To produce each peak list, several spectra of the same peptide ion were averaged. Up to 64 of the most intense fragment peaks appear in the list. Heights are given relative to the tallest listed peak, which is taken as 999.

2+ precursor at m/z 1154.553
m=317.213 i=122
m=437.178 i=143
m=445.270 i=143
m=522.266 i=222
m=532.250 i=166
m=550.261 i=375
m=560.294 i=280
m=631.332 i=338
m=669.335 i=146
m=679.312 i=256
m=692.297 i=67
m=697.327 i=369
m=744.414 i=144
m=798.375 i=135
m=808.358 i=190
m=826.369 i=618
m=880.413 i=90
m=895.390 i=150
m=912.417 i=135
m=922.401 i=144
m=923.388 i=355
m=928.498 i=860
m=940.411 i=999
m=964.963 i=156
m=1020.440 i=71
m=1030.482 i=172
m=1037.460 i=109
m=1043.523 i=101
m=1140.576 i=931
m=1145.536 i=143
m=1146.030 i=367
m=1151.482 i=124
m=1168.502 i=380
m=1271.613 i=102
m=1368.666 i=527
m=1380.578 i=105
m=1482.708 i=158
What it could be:
1) FTMGLFENPMPDPSLADQLGK | 0.99
Formula: C103H158N24O32S2
Monoisotopic mass: 2307.0915 Da
Intensity explained: 97%
Residues whose order the peaks leave open: F1-T2, P13-S14, L19-K21
Fragment matches: 317.213 is y3 | 445.270 is y4 | 560.294 is y5 | 631.332 is y6 | 744.414 is y7 | 928.498 is y9 | 1043.523 is y10 | 522.266 is y10^2 | 1140.576 is y11 | 1271.613 is y12 | 1368.666 is y13 | 1482.708 is y14 | 964.963 is y18^2 | 1030.482 is y19^2 | 437.178 is b4 | 550.261 is b5 | 697.327 is b6 | 826.369 is b7 | 940.411 is b8 | 1037.460 is b9 | 1168.502 is b10 | 1380.578 is b12 | 532.250 is b5-H2O | 679.312 is b6-H2O | 808.358 is b7-H2O | 922.401 is b8-H2O | 923.388 is b8-NH3 | 1020.440 is b9-NH3 | 1151.482 is b10-NH3 | 669.335 is a6 | 798.375 is a7 | 912.417 is a8 | 1145.536 is parent-H2O^2 | 1146.030 is parent-NH3^2

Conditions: Taxon: Zea mays. Ions fragmented via CID.